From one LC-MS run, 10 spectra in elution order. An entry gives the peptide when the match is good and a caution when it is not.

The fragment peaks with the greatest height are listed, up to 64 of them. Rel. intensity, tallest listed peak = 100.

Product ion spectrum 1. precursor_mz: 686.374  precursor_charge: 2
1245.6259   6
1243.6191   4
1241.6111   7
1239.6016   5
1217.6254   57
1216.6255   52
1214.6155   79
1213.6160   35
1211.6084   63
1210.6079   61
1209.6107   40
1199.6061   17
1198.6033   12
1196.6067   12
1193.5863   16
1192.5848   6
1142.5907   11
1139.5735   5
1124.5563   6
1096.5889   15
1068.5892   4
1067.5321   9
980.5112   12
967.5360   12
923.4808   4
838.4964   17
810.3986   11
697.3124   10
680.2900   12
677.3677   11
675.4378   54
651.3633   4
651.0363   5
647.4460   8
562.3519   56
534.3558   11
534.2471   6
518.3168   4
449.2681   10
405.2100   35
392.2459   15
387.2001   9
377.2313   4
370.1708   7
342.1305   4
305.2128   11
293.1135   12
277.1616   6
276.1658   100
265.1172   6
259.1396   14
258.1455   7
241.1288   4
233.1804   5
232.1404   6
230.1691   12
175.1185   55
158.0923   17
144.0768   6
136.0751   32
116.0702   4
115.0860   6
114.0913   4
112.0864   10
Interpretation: [TMTpro]-SGLIYEETR (0.99)
Chemical formula: C54[13C]7H99N13[15N]2O20
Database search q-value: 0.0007
Protein: Histone H4 (H4C1, P62805)
Protein's organism: Homo sapiens
Fragment assignments: 175.1185 [y1]; 276.1658 [y2]; 405.2100 [y3]; 534.2471 [y4]; 697.3124 [y5]; 810.3986 [y6]; 923.4808 [y7]; 980.5112 [y8]; 392.2459 [b1]; 449.2681 [b2]; 562.3519 [b3]; 675.4378 [b4]; 838.4964 [b5]; 967.5360 [b6]; 1096.5889 [b7]; 158.0923 [y1-NH3]; 259.1396 [y2-NH3]; 387.2001 [y3-H2O]; 680.2900 [y5-NH3]; 534.3558 [a3]; 1068.5892 [a7]; 677.3677 [prec-H2O 2+]; 265.1172 [int(YE-CO)]; 293.1135 [int(YE)]; 112.0864 [Imm-R-NH3]; 136.0751 [Imm-Y]; 305.2128 [whole tag]

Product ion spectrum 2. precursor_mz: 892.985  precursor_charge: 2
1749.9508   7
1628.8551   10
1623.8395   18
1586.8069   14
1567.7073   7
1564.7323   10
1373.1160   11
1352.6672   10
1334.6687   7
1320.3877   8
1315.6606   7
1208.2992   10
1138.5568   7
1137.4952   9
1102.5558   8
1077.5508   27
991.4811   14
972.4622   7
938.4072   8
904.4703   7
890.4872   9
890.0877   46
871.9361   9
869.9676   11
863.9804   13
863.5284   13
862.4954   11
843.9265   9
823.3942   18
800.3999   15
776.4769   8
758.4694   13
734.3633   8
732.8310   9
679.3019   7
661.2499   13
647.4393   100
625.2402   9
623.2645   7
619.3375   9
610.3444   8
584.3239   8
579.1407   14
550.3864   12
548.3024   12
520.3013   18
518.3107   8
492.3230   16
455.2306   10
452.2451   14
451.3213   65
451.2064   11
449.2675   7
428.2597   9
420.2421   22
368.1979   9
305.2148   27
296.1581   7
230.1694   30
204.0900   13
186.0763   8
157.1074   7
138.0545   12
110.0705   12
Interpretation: [TMTpro]-N[Deamidated]QGSMVSEPVK[TMTpro] (0.99)
Chemical formula: C64[13C]14H131N15[15N]4O25S
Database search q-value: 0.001
Protein: Microtubule-associated protein 6 (MAP6, Q96JE9)
Protein's organism: Homo sapiens
Fragment assignments: 451.3213 [y1]; 550.3864 [y2]; 647.4393 [y3]; 776.4769 [y4]; 863.5284 [y5]; 619.3375 [y9 2+]; 420.2421 [b1]; 548.3024 [b2]; 823.3942 [b5]; 1138.5568 [b8]; 1334.6687 [b10]; 758.4694 [y4-H2O]; 610.3444 [y9-H2O 2+]; 991.4811 [b7-H2O]; 520.3013 [a2]; 305.2148 [whole tag]

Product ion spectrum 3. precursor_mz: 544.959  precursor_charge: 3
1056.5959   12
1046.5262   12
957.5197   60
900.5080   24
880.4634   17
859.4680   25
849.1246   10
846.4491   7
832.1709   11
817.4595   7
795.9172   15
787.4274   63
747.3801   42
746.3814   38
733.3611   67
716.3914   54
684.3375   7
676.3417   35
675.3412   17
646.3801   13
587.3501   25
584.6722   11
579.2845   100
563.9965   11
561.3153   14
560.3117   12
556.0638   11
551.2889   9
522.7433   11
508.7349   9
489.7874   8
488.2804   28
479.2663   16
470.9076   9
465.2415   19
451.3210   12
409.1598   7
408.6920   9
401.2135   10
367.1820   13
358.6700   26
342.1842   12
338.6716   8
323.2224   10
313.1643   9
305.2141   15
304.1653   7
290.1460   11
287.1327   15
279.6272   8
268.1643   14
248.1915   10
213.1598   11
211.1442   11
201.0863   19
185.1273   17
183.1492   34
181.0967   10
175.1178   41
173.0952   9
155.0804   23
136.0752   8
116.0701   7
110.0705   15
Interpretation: [TMTpro]-C[Carbamidomethyl]NPGLAEVIAER (0.99)
Chemical formula: C63[13C]7H118N18[15N]2O22S
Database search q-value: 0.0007
Protein: Glycogen phosphorylase, muscle form (PYGM, P11217)
Protein's organism: Homo sapiens
Fragment assignments: 175.1178 [y1]; 304.1653 [y2]; 488.2804 [y4]; 587.3501 [y5]; 716.3914 [y6]; 787.4274 [y7]; 900.5080 [y8]; 957.5197 [y9]; 479.2663 [y9 2+]; 465.2415 [b1]; 579.2845 [b2]; 676.3417 [b3]; 733.3611 [b4]; 846.4491 [b5]; 1046.5262 [b7]; 287.1327 [y2-NH3]; 551.2889 [a2]; 155.0804 [int(PG)]; 185.1273 [int(LA)]; 201.0863 [int(AE)]; 213.1598 [int(VI)]; 268.1643 [int(PGL)]; 305.2141 [whole tag]

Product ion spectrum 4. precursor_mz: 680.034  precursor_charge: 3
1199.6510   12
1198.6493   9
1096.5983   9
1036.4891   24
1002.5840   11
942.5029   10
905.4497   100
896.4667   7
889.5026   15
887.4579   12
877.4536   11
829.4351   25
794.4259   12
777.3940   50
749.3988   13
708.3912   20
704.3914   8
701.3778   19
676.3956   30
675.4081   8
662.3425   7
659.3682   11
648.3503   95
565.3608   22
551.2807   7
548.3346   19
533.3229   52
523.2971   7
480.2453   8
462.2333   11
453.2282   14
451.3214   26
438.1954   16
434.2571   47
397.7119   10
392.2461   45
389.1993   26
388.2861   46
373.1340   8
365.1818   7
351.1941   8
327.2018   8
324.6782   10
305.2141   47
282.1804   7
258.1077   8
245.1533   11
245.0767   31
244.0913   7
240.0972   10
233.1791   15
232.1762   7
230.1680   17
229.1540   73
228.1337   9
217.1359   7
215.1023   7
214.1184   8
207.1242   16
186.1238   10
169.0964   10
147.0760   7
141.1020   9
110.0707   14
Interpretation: [TMTpro]-SPPDQPAVPHPPPSTPI (0.80)
Fragment assignments: 229.1540 [y2]; 708.3912 [y7]; 942.5029 [y9]; 392.2461 [b1]; 701.3778 [b4]; 829.4351 [b5]; 1096.5983 [b8]; 896.4667 [b15-H2O 2+]; 110.0707 [Imm-H]; 305.2141 [whole tag]

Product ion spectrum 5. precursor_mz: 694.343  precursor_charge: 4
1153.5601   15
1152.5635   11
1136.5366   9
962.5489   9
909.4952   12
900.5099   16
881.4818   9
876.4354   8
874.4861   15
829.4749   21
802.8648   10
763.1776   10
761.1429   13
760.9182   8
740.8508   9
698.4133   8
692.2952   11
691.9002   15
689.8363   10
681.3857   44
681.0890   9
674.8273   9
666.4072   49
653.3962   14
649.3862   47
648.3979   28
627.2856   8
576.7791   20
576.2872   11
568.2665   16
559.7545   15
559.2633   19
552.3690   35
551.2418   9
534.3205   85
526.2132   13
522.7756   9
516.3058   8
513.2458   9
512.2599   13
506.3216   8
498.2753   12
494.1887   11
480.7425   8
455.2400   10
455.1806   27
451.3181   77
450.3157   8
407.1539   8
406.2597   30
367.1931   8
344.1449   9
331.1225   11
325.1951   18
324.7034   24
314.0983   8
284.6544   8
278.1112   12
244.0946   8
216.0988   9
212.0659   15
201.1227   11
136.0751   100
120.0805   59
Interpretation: [TMTpro]-TQFNNNEYSQDLDAYNTK[TMTpro] with an M+1 precursor (0.99)
Chemical formula: C108[13C]14H183N27[15N]4O42
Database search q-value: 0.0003
Protein: Apolipoprotein B-100 (APOB, P04114)
Protein's organism: Homo sapiens
Fragment assignments: 451.3181 [y1]; 552.3690 [y2]; 666.4072 [y3]; 829.4749 [y4]; 900.5099 [y5]; 406.2597 [b1]; 534.3205 [b2]; 681.3857 [b3]; 1152.5635 [b7]; 648.3979 [y3-H2O]; 649.3862 [y3-NH3]; 324.7034 [y3-H2O 2+]; 325.1951 [y3-NH3 2+]; 516.3058 [b2-H2O]; 506.3216 [a2]; 653.3962 [a3]; 689.8363 [prec-NH3 4+]; 216.0988 [int(SQ)]; 244.0946 [int(NE)]; 278.1112 [int(YN)]; 331.1225 [int(SQD)]; 344.1449 [int(DLD)]; 407.1539 [int(NEY)]; 494.1887 [int(NEYS)]; 120.0805 [Imm-F]; 136.0751 [Imm-Y]; 1153.5601 [b7 isotope]

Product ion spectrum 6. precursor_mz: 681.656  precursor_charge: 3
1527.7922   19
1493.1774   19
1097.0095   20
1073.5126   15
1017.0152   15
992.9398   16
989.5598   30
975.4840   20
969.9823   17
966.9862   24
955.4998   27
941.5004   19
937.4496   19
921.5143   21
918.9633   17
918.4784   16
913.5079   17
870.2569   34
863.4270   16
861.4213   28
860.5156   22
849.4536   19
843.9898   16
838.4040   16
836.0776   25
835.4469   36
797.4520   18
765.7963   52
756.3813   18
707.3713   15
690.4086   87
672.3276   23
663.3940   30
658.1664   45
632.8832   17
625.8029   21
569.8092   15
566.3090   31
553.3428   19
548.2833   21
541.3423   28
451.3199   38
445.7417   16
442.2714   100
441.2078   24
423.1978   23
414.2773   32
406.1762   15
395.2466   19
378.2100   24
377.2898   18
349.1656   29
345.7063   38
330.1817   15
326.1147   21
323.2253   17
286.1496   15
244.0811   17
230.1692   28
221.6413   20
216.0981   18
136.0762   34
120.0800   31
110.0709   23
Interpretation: [TMTpro]-GTLGGVAEC[Carbamidomethyl]QPGTGQC[Carbamidomethyl]F (0.65)
Fragment assignments: 326.1147 [y2]; 690.4086 [b5]; 860.5156 [b7]; 989.5598 [b8]; 120.0800 [Imm-F]

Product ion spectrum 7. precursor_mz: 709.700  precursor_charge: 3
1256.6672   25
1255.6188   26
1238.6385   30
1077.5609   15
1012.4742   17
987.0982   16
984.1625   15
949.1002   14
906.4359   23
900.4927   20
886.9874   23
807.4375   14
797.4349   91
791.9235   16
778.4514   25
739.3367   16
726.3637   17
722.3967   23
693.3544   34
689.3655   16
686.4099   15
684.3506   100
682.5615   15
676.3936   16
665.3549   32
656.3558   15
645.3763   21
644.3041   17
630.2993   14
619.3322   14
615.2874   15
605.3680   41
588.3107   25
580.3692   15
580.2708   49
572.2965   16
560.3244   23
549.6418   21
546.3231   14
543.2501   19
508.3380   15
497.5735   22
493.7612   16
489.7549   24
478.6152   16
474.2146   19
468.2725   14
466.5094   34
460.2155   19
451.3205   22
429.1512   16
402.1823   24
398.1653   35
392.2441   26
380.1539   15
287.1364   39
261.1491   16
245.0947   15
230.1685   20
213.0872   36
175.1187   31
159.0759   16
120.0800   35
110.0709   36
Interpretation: no peptide assigned

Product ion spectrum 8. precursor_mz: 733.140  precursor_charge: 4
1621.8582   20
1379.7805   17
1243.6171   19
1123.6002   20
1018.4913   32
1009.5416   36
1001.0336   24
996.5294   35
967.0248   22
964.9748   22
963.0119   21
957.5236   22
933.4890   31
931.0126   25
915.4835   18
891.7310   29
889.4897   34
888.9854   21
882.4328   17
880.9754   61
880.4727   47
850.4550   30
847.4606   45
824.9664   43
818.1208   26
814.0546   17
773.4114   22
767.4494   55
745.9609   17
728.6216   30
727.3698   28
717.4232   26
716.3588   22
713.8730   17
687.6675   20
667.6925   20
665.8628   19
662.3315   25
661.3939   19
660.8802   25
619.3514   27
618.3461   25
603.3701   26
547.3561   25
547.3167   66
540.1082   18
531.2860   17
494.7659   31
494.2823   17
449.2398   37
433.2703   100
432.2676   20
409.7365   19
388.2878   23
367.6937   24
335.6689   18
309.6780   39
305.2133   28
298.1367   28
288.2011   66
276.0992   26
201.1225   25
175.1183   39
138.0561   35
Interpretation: [TMTpro]-QNADISAM[Oxidation]QDTINK[TMTpro]LENELR with an M+2 precursor (0.99)
Chemical formula: C110[13C]14H209N31[15N]4O43S
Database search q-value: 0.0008
Protein: Neurofilament light polypeptide (NEFL, P07196)
Protein's organism: Homo sapiens
Fragment assignments: 175.1183 [y1]; 288.2011 [y2]; 531.2860 [y4]; 773.4114 [y6]; 603.3701 [y7 2+]; 767.4494 [y10 2+]; 824.9664 [y11 2+]; 888.9854 [y12 2+]; 433.2703 [b1]; 547.3167 [b2]; 618.3461 [b3]; 933.4890 [b6]; 880.4727 [y12-NH3 2+]; 716.3588 [b4-NH3]; 915.4835 [b6-H2O]; 305.2133 [whole tag]; 619.3514 [b3 isotope]; 880.9754 [y12-NH3 2+ isotope]; 889.4897 [y12 2+ isotope]

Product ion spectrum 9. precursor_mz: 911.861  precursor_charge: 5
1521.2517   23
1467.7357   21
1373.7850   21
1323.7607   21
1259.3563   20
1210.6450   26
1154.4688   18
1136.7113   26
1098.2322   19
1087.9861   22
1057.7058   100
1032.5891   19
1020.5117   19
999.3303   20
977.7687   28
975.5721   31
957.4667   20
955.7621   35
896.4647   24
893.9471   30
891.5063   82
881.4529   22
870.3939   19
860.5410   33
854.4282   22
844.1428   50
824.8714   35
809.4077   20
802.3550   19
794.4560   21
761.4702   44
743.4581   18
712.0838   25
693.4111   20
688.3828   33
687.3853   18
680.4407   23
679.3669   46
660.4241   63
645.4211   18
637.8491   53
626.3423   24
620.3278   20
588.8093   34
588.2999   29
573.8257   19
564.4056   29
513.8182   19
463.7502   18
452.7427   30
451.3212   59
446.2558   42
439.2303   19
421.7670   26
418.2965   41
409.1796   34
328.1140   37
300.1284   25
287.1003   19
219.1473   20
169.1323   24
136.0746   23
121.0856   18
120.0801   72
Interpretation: [TMTpro]-IELTVDGNQVEAQSPNPASTSADTNDPVFVGGFPDDLK[TMTpro] with an M+2 precursor (0.90)
Chemical formula: C186[13C]14H312N46[15N]4O70
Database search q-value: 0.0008
Protein: Laminin subunit alpha-2 (LAMA2, P24043)
Protein's organism: Homo sapiens
Fragment assignments: 451.3212 [y1]; 564.4056 [y2]; 794.4560 [y4]; 891.5063 [y5]; 446.2558 [y5 2+]; 626.3423 [y9 2+]; 1020.5117 [y16 2+]; 418.2965 [b1]; 660.4241 [b3]; 761.4702 [b4]; 860.5410 [b5]; 975.5721 [b6]; 1032.5891 [b7]; 743.4581 [b4-H2O]; 287.1003 [int(DGN)]; 300.1284 [int(GNQ)]; 328.1140 [int(PDD)]; 120.0801 [Imm-F]

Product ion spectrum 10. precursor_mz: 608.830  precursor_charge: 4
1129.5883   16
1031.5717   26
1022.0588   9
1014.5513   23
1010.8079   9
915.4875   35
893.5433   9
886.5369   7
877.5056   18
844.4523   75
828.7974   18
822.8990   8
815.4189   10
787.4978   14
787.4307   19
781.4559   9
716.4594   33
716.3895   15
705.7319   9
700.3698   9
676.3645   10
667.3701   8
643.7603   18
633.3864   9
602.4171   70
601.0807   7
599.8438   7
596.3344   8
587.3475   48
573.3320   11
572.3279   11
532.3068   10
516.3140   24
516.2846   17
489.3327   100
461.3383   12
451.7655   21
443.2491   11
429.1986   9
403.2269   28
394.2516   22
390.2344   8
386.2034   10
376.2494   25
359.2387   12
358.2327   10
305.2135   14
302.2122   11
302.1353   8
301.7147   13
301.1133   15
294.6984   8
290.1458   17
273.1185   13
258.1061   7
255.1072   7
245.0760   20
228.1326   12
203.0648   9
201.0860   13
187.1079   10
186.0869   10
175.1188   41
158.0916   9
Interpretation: [TMTpro]-ALINADELASDVAGAEALLDR with an M+1 precursor (0.99)
Chemical formula: C98[13C]7H176N26[15N]2O37
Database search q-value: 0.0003
Protein: Spectrin alpha chain, non-erythrocytic 1 (SPTAN1, Q13813)
Protein's organism: Homo sapiens
Fragment assignments: 175.1188 [y1]; 290.1458 [y2]; 403.2269 [y3]; 516.3140 [y4]; 587.3475 [y5]; 716.3895 [y6]; 787.4307 [y7]; 844.4523 [y8]; 915.4875 [y9]; 1014.5513 [y10]; 1129.5883 [y11]; 822.8990 [y16 2+]; 376.2494 [b1]; 489.3327 [b2]; 602.4171 [b3]; 716.4594 [b4]; 787.4978 [b5]; 1031.5717 [b7]; 158.0916 [y1-NH3]; 273.1185 [y2-NH3]; 386.2034 [y3-NH3]; 461.3383 [a2]; 186.0869 [int(NA)]; 201.0860 [int(AE)]; 203.0648 [int(SD)]; 228.1326 [int(IN)]; 245.0760 [int(DE)]; 258.1061 [int(GAE)]; 301.1133 [int(NAD)]; 302.1353 [int(SDV)]; 429.1986 [int(ADEL)]; 305.2135 [whole tag]

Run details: Sample organism: Homo sapiens. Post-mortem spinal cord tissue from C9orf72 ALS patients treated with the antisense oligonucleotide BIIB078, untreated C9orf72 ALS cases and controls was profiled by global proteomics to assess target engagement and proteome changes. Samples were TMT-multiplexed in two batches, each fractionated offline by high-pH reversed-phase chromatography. Sample details: run type: fraction series; material: spinal cord tissue; extract: high-pH reversed-phase peptide fraction; fraction: 62. The proteins had been digested by trypsin. Fragmentation by HCD; spectra measured on Orbitrap Astral.